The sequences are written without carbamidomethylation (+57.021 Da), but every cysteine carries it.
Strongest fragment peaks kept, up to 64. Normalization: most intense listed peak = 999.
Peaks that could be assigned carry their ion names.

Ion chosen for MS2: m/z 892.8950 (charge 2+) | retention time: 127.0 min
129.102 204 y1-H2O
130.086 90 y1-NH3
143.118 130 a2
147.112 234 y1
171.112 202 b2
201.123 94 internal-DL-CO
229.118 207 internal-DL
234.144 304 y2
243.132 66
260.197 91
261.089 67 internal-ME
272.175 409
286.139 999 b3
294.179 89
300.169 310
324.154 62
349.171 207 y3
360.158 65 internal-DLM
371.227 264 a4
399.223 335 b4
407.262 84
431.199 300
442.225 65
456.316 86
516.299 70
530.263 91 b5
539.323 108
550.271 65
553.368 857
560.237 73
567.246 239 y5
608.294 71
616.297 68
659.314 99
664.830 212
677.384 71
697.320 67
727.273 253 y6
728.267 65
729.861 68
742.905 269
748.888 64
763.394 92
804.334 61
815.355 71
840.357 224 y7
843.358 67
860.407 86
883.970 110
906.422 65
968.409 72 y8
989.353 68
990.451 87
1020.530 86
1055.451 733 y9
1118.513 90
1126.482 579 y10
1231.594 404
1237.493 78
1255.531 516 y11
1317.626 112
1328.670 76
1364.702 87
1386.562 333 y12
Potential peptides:
1) AVDLMEASQLCSMDSK 99%
Molecular formula: C71H121N19O28S3
Explained intensity: 54%
Taxon: Homo sapiens
Neutral mass: 1783.775 Da

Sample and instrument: The specimen is from Homo sapiens. Experimental condition: strain: K562; treatment: none (nuclear proteome); extract: nuclear extract, FASP digest; method: label-free, SAX fractionation; fraction: SAX pH 6. The technique used to fragment the peptides was HCD.